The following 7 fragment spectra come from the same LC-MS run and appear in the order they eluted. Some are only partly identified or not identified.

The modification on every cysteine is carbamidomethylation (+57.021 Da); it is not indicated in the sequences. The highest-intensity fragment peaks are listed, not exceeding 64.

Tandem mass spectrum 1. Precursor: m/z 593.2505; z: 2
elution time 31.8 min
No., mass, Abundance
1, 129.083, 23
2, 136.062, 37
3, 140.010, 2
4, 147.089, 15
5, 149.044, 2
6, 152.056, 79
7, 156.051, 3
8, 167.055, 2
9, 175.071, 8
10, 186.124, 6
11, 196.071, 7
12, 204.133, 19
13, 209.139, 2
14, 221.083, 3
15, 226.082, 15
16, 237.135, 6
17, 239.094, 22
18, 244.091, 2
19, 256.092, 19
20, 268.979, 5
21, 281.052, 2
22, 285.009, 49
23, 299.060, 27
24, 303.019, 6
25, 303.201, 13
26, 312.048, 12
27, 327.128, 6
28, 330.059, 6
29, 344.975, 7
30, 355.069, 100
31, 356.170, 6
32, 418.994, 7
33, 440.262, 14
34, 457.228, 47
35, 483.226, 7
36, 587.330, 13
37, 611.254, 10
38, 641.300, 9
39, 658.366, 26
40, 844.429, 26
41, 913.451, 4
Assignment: SSS(+79.97)GEAFHVGK
Reliability: 99%
Modified residues: phosphorylation on S3
Formula: C47H73N14O20P
Theoretical neutral mass: 1184.4863 Da
Share of listed intensity explained: 27%
Specificity: one end was not made by the enzyme
Fragment ions: 204.133 is y2; 303.201 is y3; 440.262 is y4; 587.330 is y5; 658.366 is y6; 844.429 is y8; 175.071 is b2; 186.124 is y2-H2O; 913.451 is y9-H3PO4; 457.228 is y9-H3PO4 2+; 244.091 is b3-H3PO4; 356.170 is internal-AFH

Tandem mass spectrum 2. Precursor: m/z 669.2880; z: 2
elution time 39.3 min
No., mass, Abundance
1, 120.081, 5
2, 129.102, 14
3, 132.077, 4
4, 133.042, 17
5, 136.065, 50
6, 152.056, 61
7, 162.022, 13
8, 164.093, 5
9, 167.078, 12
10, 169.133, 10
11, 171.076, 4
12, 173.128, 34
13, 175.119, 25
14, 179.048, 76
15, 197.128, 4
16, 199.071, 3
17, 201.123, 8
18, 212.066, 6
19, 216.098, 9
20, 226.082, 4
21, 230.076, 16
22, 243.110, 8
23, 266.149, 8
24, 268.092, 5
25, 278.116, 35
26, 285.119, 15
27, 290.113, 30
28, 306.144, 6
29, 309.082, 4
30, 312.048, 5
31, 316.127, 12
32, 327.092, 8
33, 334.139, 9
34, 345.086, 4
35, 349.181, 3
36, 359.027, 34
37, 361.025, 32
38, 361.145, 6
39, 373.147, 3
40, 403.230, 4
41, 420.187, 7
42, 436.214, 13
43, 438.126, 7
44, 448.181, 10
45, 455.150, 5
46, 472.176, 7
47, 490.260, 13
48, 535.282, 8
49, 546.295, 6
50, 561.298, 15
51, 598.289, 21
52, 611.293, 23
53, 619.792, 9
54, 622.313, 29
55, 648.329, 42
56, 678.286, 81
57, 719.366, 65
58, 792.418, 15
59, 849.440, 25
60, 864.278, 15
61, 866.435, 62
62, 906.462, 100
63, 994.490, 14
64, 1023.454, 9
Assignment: S(+79.97)TYGGGLSVSSSR
Reliability: 75%
Lower-ranked matches: ST(+79.97)YGGGLSVSSSR, 25%
Positional isomers that this scan does not fully resolve.
Fragment ions (top candidate): 175.119 is y1; 349.181 is y3; 436.214 is y4; 535.282 is y5; 622.313 is y6; 792.418 is y8; 849.440 is y9; 906.462 is y10; 171.076 is b2-H3PO4; 334.139 is b3-H3PO4; 448.181 is b5-H3PO4

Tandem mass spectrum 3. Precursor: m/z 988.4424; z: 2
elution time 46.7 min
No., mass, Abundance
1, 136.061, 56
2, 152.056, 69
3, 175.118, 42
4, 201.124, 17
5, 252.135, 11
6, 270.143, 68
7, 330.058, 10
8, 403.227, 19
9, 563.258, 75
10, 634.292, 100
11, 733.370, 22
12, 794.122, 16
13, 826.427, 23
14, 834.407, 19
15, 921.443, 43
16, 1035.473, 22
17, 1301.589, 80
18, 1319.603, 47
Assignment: LSSLSATS(+79.97)NNSTVACIDR
Reliability: 60%
Lower-ranked matches: LSSLSAT(+79.97)SNNSTVACIDR, 35%
Positional isomers that this scan does not fully resolve.
Fragment ions (top candidate): 175.118 is y1; 403.227 is y3; 563.258 is y4; 634.292 is y5; 733.370 is y6; 834.407 is y7; 921.443 is y8; 1035.473 is y9; 201.124 is b2; 1319.603 is y12-H3PO4; 270.143 is b3-H2O

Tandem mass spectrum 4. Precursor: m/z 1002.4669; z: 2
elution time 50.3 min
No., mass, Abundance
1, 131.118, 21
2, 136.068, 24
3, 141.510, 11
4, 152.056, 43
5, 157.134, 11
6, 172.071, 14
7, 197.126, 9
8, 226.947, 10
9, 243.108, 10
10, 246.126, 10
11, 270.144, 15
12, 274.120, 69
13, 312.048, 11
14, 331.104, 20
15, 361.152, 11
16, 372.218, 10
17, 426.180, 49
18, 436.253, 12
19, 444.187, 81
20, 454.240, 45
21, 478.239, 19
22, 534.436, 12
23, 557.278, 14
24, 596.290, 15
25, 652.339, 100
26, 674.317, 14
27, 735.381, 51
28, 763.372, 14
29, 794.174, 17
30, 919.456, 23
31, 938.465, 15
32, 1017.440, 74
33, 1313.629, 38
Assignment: LCSTIGLNQPST(+79.97)PTHAAGV
Reliability: 75%
Lower-ranked matches: LCSTIGLNQPS(+79.97)TPTHAAGV, 10%
Positional isomers that this scan does not fully resolve.
Fragment ions (top candidate): 454.240 is y5; 652.339 is y7; 1017.440 is y10; 274.120 is b2; 361.152 is b3; 735.381 is y8-H3PO4; 919.456 is y10-H3PO4; 444.187 is b4-H2O; 557.278 is b5-H2O; 246.126 is a2; 243.108 is internal-NQ; 478.239 is internal-PTHAA

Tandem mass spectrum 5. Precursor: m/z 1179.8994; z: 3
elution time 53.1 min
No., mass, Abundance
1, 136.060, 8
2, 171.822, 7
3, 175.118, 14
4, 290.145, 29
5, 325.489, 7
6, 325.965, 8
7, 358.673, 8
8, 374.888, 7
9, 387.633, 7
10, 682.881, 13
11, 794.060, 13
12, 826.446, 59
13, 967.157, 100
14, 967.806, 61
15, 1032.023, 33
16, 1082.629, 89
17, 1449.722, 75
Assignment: T(+79.97)ASTPTPPQTGGGLEPQAN(+0.98)GETPQVAVIVRPDDR
Reliability: 60%
Fragment ions: 175.118 is y1; 290.145 is y2; 682.881 is y12 2+; 826.446 is y15 2+; 1032.023 is y19 2+

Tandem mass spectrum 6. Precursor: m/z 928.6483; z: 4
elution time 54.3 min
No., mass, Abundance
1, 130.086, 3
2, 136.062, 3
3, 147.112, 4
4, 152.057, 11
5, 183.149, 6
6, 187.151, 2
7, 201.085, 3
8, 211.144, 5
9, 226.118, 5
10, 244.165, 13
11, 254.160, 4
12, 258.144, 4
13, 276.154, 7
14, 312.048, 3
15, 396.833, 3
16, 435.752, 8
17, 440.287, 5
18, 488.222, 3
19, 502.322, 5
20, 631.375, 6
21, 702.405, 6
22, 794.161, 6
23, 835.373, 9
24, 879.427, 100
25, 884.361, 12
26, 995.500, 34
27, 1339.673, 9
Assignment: RPQFS(+79.97)PTGDCQAEAAAAANGTGGEEDDGPAAELLEK at M+1
Reliability: 30%
Lower-ranked matches: RPQFSPTGDCQAEAAAAAN(+0.98)GT(+79.97)GGEEDDGPAAELLEK, 25%
Fragment ions (top candidate): 147.112 is y1; 276.154 is y2; 502.322 is y4; 631.375 is y5; 702.405 is y6; 435.752 is y8 2+; 254.160 is b2; 884.361 is b16 2+; 130.086 is y1-NH3; 258.144 is y2-H2O; 835.373 is b16-H3PO4 2+; 226.118 is internal-GPA

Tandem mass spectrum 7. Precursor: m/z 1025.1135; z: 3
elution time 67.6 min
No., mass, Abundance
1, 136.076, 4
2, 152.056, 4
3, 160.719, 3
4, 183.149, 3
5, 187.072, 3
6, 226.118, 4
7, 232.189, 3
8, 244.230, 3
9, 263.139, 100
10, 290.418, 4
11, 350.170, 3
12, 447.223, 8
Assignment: GEAYEPLAWNPEESTGGPHS(+79.97)APPTAPSPF
Reliability: 20%
Lower-ranked matches: GEAY(+79.97)EPLAWNPEESTGGPHSAPPTAPSPF, 15%; GEAYEPLAWNPEES(+79.97)TGGPHSAPPTAPSPF, 10%; GEAYEPLAWNPEESTGGPHSAPPT(+79.97)APSPF, 10%
Positional isomers that this scan does not fully resolve.
Fragment ions (top candidate): 263.139 is y2; 350.170 is y3; 447.223 is y4; 187.072 is b2; 136.076 is imm. Y

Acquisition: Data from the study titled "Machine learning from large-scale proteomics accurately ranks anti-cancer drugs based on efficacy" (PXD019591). Sample from Homo sapiens. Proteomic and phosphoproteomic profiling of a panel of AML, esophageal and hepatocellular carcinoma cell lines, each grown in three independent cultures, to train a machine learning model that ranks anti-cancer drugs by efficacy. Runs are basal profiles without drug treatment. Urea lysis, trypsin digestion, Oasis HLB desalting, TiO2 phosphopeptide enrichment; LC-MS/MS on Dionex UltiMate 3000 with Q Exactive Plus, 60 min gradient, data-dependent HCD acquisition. Conditions of this sample: material: cancer cell line. Digestion enzyme: trypsin. Run on Q Exactive Plus.